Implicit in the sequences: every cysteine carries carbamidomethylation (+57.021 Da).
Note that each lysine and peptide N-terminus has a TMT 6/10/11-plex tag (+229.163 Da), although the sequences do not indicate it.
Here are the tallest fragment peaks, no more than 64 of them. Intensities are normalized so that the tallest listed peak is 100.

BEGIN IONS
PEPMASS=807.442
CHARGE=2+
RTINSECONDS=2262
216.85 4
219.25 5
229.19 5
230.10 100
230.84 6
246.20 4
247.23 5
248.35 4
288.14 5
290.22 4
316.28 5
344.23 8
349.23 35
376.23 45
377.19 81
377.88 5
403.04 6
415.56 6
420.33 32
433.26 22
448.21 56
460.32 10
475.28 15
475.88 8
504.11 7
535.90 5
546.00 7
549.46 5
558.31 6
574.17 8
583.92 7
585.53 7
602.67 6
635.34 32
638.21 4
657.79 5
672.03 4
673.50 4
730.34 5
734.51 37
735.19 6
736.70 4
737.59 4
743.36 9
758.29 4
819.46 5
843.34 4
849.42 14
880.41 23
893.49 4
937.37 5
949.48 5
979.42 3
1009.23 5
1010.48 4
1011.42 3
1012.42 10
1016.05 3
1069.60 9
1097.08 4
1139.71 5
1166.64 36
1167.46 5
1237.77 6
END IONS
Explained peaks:
m/z 376.23: y(1) +K
m/z 475.28: y(2) +V
m/z 635.34: y(3) +C
m/z 734.51: y(4) +V
m/z 849.42: y(5) +D
m/z 1012.42: y(6) +Y
m/z 1069.60: y(7) +G
m/z 1166.64: y(8) +P
m/z 583.92: y(8)++
m/z 377.19: b(1) +F
m/z 448.21: b(2) +A
m/z 880.41: b(6)
m/z 979.42: b(7) +V
m/z 349.23: a(1)
m/z 420.33: a(2)
m/z 574.17: a(4)
m/z 1167.46: y(8) 13C
Plausible peptides:
- FAPGYDVCVK | high, 99%
PTMs: only the fixed ones | Molecular formula: C69[13C]8H118N14[15N]2O19S | Monoisotopic mass: 1612.8689 Da | Intensity explained: 56% | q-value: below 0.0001 | Observed mass: 1612.869 Da | Order not shown by the fragments: none

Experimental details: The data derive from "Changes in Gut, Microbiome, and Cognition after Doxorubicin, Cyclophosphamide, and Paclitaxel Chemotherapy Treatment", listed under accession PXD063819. Derived from Mus musculus. The proteins underwent trypsin digestion. Note that the instrument was Orbitrap Eclipse. Fragment m/z values are accurate only to about 0.5.